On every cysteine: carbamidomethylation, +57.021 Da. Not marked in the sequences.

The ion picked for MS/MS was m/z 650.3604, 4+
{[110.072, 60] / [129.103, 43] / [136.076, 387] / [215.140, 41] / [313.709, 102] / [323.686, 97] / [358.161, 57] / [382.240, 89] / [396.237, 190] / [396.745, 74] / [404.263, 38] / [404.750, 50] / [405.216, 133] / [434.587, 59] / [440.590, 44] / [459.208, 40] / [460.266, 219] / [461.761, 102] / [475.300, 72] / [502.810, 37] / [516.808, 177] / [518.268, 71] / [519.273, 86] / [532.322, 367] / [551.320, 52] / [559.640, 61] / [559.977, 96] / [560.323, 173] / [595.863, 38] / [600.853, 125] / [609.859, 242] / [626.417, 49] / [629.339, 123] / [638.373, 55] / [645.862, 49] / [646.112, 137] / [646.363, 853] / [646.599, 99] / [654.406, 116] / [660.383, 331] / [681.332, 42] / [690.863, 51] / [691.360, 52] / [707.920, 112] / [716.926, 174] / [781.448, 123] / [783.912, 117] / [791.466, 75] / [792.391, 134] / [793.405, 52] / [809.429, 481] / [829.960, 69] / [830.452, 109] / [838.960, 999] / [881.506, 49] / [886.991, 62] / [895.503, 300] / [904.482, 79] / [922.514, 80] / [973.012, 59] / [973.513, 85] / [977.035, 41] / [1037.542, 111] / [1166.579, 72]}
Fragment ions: 404.263 -> y3; 475.300 -> y4; 532.322 -> y5; 646.363 -> y6; 323.686 -> y6^2; 809.429 -> y7; 405.216 -> y7^2; 922.514 -> y8; 461.761 -> y8^2; 1037.542 -> y9; 519.273 -> y9^2; 1166.579 -> y10; 690.863 -> y12^2; 783.912 -> y14^2; 904.482 -> y16^2; 973.012 -> y17^2; 654.406 -> b6; 791.466 -> b7; 396.237 -> b7^2; 460.266 -> b8^2; 516.808 -> b9^2; 560.323 -> b10^2; 609.859 -> b11^2; 660.383 -> b12^2; 440.590 -> b12^3; 716.926 -> b13^2; 781.448 -> b14^2; 838.960 -> b15^2; 559.640 -> b15^3; 895.503 -> b16^2; 977.035 -> b17^2; 129.103 -> y1-18; 629.339 -> y6-17; 551.320 -> b10-18^2; 600.853 -> b11-18^2; 707.920 -> b13-18^2; 829.960 -> b15-18^2; 830.452 -> b15-17^2; 886.991 -> b16-17^2; 645.862 -> precursor-18^4; 215.140 -> int. TL; 358.161 -> int. LED; 459.208 -> int. TLED; 110.072 -> imm. H; 136.076 -> imm. Y; 559.977 -> b15^3 iso1; 646.112 -> precursor-18^4 iso1; 691.360 -> y12^2 iso1; 973.513 -> y17^2 iso1
Call: RGKNVVHQLSVTLEDLYNGATRK, very high
Molecular formula: C112H188N36O35 | Mass error: +3.3 ppm | Protein's organism: Homo sapiens | Neutral mass: 2597.412 Da

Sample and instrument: Sample from Homo sapiens. Enzyme used for proteolysis: trypsin. Which fragmentation method? HCD.